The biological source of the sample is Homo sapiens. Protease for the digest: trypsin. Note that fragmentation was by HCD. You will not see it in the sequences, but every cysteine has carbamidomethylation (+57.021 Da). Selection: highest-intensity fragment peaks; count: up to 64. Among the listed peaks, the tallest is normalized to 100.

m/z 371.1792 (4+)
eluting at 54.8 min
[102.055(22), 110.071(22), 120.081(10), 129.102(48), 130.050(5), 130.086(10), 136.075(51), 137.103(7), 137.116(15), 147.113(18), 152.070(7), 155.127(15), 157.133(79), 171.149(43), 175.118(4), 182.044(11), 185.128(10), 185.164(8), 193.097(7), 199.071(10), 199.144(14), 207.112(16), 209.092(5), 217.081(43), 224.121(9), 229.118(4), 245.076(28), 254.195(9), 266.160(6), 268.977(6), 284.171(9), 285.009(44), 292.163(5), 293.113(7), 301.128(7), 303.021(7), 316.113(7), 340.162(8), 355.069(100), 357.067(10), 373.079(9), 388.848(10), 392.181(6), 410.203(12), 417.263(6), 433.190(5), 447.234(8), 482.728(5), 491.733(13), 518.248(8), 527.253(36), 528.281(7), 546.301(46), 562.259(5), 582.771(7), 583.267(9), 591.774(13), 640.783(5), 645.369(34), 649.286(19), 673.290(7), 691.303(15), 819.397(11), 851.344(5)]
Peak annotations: 147.11 y1, 284.17 y2, 447.23 y3, 224.12 y3 2+, 562.26 y4, 691.30 y5, 819.40 y6, 410.20 y6 2+, 491.73 y7 2+, 527.25 y8 2+, 591.77 y9 2+, 649.29 y10 2+, 433.19 y10 3+, 185.13 b2, 129.10 y1-H2O, 130.09 y1-NH3, 266.16 y2-H2O, 673.29 y5-H2O, 482.73 y7-H2O 2+, 518.25 y8-H2O 2+, 582.77 y9-H2O 2+, 157.13 a2, 316.11 int N[Deamidated]EA, 102.06 imm. E, 110.07 imm. H, 136.08 imm. Y, 583.27 y9-H2O 2+ 13C
Assignment: AIN[Deamidated]EAYKEDYHK (99%)
PTMs: deamidation on N3
Calculated monoisotopic mass: 1480.6834 Da
Share of listed intensity explained: 44%
Bonds covered: 10 of 11
From protein: Annexin A6 (ANXA6, P08133)
Measured neutral mass: 1480.688 Da